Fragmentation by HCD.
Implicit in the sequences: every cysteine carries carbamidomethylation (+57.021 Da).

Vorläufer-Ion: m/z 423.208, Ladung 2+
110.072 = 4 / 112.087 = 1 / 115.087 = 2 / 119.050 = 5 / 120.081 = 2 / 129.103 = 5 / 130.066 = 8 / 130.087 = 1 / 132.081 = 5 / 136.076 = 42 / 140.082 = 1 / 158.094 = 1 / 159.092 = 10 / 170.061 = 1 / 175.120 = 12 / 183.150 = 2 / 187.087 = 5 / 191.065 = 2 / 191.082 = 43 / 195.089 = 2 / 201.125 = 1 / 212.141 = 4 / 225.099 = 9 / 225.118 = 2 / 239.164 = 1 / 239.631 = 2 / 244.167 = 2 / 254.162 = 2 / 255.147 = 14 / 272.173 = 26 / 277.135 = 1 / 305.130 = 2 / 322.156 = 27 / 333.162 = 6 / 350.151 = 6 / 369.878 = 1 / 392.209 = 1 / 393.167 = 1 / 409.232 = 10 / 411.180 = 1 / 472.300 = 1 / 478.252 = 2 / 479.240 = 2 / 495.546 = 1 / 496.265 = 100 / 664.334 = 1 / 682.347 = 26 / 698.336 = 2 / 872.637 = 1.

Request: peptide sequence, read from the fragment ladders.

Precursor record: m/z 423.208 | charge 2+ | neutral mass 844.401 Da.

We read the y series from the C-terminus, starting from water plus a proton (19.018):
y1 175.120: +156.102 = R
y2 272.173: +97.053 = P
y3 409.232: +137.059 = H
y4 496.265: +87.033 = S
y5 682.347: +186.082 = W
Remainder from the last y ion to MH+: 163.06 = Y

So the match is YWSHPR, and its mass works out to 844.398 Da.

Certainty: 0.99
Fragment matches: 175.120 y1, 272.173 y2, 409.232 y3, 496.265 y4, 682.347 y5, 350.151 b2, 158.094 y1-NH3, 254.162 y2-H2O, 255.147 y2-NH3, 392.209 y3-NH3, 478.252 y4-H2O, 479.240 y4-NH3, 239.631 y4-H2O++, 664.334 y5-H2O, 333.162 y5-NH3++, 322.156 a2, 225.099 internal SH, 393.167 internal WSH-H2O, 411.180 internal WSH, 110.072 immonium H, 112.087 immonium R-NH3, 136.076 immonium Y, 159.092 immonium W